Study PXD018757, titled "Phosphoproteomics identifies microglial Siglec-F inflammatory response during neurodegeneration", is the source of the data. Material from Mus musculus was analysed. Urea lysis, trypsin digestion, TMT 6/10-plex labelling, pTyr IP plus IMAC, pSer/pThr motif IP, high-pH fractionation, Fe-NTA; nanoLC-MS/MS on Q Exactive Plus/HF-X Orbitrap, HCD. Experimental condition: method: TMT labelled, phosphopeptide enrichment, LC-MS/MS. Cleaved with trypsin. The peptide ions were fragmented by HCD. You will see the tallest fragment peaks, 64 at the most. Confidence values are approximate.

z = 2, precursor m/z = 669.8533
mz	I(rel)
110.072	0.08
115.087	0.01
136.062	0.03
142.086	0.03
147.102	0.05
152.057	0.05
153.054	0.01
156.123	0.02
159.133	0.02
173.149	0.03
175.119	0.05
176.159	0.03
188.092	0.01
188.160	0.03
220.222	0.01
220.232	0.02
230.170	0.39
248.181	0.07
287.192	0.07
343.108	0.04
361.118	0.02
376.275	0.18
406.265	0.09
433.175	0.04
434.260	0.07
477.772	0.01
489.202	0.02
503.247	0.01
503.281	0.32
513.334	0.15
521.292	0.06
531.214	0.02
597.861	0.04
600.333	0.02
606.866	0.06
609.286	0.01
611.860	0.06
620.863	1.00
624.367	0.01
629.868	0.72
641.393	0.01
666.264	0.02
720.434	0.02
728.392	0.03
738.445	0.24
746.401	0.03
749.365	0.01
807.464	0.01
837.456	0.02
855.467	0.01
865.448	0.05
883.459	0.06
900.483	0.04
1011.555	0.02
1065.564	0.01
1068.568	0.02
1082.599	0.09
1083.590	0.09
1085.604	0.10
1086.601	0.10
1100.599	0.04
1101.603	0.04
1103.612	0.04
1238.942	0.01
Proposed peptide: [TMT6plex]-GFS[Phospho]PQHK[TMT6plex]
Certainty: 0.99
Modified residues: a TMT 6/10/11-plex tag on the N-terminus, phosphorylation on S3 and a TMT 6/10/11-plex tag on K7
Matched intensity: 54%
Bond coverage: 6 of 6
Protein: Protein phosphatase 3 catalytic subunit alpha (Ppp3ca, P63328)
Residues: 460-466
Measured neutral mass: 1337.692 Da
Stretches of unproven order: none
Explained peaks: 110.072 = imm(H); 230.170 = intact tag; 287.192 = b1; 376.275 = y1; 406.265 = a2; 434.260 = b2; 477.772 = y6-H3PO4^2+; 503.281 = b3-H3PO4; 513.334 = y2; 600.333 = b4-H3PO4; 620.863 = precursor-H3PO4^2+; 624.367 = y3-NH3; 641.393 = y3; 720.434 = y4-H2O; 728.392 = b5-H3PO4; 738.445 = y4; 807.464 = y5-H3PO4; 865.448 = b6-H3PO4